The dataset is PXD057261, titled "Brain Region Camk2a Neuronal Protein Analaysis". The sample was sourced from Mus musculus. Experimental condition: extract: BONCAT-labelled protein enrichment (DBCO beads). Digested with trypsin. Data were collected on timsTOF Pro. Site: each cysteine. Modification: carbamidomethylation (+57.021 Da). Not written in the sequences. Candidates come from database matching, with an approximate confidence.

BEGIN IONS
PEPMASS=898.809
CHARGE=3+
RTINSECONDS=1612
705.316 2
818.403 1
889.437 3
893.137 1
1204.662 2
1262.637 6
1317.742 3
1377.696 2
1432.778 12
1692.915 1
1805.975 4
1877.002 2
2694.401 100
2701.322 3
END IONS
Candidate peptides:
1) HAVGPRPQTFLLDPYIALNVDDSR 90%
PTMs: none | Formula: C121H188N34O36 | Matched intensity: 96% | Bonds covered: 6 of 23 | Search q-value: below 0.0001 | Protein's organism: Mus musculus | Order taken from the database: H1-L11, P14-I16, N19-R24
Peaks accounted for: y6 705.316 | y7 818.403 | y8 889.437 | precursor-NH3 3+ 893.137 | b11 1204.662 | y11 1262.637 | b12 1317.742 | b13 1432.778 | b16 1805.975 | b17 1877.002 | precursor 2694.401